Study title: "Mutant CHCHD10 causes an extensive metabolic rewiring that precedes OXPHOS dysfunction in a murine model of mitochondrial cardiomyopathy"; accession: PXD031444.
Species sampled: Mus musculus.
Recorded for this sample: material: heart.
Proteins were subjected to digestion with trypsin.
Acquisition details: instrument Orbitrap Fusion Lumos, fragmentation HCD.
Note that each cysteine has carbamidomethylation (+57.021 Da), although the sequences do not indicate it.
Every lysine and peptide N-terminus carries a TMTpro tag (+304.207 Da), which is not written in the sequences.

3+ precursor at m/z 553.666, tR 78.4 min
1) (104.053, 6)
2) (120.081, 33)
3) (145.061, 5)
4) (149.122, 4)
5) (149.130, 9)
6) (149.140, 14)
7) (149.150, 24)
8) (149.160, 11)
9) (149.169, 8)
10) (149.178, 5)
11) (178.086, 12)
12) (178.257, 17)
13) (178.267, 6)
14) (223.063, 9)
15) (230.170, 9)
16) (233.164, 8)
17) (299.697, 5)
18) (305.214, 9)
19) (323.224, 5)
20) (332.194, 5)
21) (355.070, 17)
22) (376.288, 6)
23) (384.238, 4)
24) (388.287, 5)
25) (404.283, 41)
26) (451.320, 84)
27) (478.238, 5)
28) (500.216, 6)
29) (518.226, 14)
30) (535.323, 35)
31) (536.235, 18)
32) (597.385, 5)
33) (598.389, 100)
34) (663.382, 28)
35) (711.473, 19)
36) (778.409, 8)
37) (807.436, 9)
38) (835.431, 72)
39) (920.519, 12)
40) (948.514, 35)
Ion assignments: 451.320: y1, 598.389: y2, 299.697: y2++, 711.473: y3, 404.283: b1, 535.323: b2, 663.382: b3, 778.409: b4, 835.431: b5, 948.514: b6, 376.288: a1, 807.436: a5, 920.519: a6, 104.053: immonium M, 120.081: immonium F, 305.214: tag ion
Candidates, best first:
#1 VMQN(deam)GLLFK (99%)
Modified residues: deamidation on N4 | Chemical formula: C64[13C]14H129N13[15N]4O19S | Backbone bonds with an ion: 8 of 8 | Protein match: Glycerol-3-phosphate dehydrogenase 1-like protein (Gpd1l, Q3ULJ0) | Position in protein: 172-180